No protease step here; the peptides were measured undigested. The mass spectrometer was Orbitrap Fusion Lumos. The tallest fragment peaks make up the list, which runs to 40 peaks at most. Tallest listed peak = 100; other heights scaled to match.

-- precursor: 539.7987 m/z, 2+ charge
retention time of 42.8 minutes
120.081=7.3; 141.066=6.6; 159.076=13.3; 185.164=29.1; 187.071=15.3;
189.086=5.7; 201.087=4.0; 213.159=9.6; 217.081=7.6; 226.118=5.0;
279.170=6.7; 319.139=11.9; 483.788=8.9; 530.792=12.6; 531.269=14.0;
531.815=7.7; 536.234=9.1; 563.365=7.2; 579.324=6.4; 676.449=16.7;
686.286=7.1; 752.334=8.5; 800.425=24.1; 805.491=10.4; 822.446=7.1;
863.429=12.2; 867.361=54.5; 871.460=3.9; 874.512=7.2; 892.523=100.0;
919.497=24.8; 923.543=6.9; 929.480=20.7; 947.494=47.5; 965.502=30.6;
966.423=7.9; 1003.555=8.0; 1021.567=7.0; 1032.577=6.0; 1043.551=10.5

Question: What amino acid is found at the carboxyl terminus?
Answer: It is leucine or isoleucine (L/I).

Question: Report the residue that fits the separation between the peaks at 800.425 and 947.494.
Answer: Delta = 147.069; match: phenylalanine (F) (residue mass 147.068).

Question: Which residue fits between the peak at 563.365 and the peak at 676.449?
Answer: The match is leucine or isoleucine (L/I): gap 113.084, residue mass 113.084.

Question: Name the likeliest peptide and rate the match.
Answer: GESELRKFL (prob. 0.99)

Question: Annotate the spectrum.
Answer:
120.081  imm(F)
159.076  a2
187.071  b2
189.086  internal ES-CO
217.081  internal ES
279.170  y2
530.792  precursor-H2O++
563.365  y4
676.449  y5
800.425  b7
805.491  y6
874.512  y7-H2O
892.523  y7
919.497  a8
929.480  b8-H2O
947.494  b8
1003.555  y8-H2O
1021.567  y8